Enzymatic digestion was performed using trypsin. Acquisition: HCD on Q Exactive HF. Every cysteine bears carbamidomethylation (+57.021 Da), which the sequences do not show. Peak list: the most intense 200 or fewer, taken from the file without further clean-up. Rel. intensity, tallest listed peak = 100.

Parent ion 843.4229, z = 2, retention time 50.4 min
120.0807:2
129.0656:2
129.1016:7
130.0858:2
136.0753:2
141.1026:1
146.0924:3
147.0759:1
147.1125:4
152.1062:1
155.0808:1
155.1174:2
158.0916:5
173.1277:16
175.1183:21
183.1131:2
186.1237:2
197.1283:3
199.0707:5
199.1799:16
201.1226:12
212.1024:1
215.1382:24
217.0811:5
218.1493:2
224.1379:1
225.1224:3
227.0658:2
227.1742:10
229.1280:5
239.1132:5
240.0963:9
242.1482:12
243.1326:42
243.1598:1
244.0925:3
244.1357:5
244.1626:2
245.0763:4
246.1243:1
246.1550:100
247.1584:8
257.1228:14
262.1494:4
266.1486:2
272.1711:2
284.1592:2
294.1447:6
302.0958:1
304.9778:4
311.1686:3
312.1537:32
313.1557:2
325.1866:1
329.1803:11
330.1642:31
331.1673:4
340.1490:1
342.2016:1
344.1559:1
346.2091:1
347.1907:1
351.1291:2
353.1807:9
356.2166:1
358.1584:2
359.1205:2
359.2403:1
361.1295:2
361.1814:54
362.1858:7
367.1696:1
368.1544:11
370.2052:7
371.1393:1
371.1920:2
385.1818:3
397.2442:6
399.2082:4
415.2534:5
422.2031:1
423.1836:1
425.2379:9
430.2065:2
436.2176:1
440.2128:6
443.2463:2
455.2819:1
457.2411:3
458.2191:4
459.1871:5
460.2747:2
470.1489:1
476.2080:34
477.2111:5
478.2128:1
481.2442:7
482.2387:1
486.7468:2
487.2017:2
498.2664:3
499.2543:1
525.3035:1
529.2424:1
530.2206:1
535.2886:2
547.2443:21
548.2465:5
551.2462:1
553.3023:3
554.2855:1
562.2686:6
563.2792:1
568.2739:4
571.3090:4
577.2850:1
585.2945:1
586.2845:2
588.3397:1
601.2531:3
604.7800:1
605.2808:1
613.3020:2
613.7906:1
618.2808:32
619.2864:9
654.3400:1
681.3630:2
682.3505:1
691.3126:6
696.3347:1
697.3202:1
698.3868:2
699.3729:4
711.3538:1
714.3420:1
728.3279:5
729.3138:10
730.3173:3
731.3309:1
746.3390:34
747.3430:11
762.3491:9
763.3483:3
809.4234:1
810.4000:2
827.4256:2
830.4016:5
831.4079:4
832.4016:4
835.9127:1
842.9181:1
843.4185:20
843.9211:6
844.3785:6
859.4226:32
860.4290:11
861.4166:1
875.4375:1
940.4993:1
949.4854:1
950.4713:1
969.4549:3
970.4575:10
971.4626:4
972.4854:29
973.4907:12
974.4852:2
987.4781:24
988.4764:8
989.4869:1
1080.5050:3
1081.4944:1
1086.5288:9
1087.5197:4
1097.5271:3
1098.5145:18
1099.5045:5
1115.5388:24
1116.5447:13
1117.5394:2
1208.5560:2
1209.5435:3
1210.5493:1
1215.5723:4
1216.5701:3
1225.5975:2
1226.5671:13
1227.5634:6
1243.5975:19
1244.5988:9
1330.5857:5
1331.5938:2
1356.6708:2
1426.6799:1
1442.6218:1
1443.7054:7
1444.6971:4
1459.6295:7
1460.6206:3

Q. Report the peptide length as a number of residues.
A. Number of residues: 15.

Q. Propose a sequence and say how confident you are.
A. LESLQQQLQAAN(+0.98)DAR
Probability correct: 99%
Close rivals: none in contention

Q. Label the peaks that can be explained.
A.
| m/z | ion |
|---|---|
| 158.09 | y1-NH3 |
| 173.13 | int SL-CO |
| 175.12 | y1 |
| 183.11 | int SL-H2O |
| 199.07 | int ES-H2O |
| 201.12 | int SL |
| 215.14 | a2 |
| 217.08 | int ES |
| 225.12 | b2-H2O |
| 229.13 | y2-NH3 |
| 242.15 | int LQ |
| 243.13 | b2 |
| 244.14 | b2+i |
| 246.16 | y2 |
| 247.16 | y2+i |
| 257.12 | int QQ |
| 302.10 | int AN(+0.98)D |
| 311.17 | int SLQ-H2O |
| 312.15 | b3-H2O |
| 313.16 | b3-H2O+i |
| 329.18 | int SLQ |
| 330.16 | b3 |
| 331.17 | b3+i |
| 344.16 | y3-NH3 |
| 361.18 | y3 |
| 362.19 | y3+i |
| 370.21 | int LQQ |
| 385.18 | int QQQ |
| 415.25 | a4 |
| 425.24 | b4-H2O |
| 443.25 | b4 |
| 457.24 | int SLQQ |
| 458.22 | int ESLQ |
| 476.21 | y4 |
| 477.21 | y4+i |
| 478.21 | y4+2i |
| 498.27 | int LQQQ |
| 530.22 | y5-NH3 |
| 547.24 | y5 |
| 548.25 | y5+i |
| 571.31 | b5 |
| 601.25 | y6-NH3 |
| 613.30 | y11-H2O^2 |
| 613.79 | y11-NH3^2 |
| 618.28 | y6 |
| 619.29 | y6+i |
| 728.33 | y7-H2O |
| 729.31 | y7-NH3 |
| 730.32 | y7-NH3+i |
| 746.34 | y7 |
| 747.34 | y7+i |
| 810.40 | b7-NH3 |
| 827.43 | b7 |
| 843.42 | p^2 |
| 843.92 | p^2+i |
| 859.42 | y8 |
| 860.43 | y8+i |
| 940.50 | b8 |
| 970.46 | y9-NH3 |
| 971.46 | y9-NH3+i |
| 987.48 | y9 |
| 988.48 | y9+i |
| 989.49 | y9+2i |
| 1097.53 | y10-H2O |
| 1098.51 | y10-NH3 |
| 1115.54 | y10 |
| 1116.54 | y10+i |
| 1117.54 | y10+2i |
| 1226.57 | y11-NH3 |
| 1227.56 | y11-NH3+i |
| 1243.60 | y11 |
| 1244.60 | y11+i |
| 1356.67 | y12 |
| 1426.68 | y13-NH3 |
| 1443.71 | y13 |
| 1444.70 | y13+i |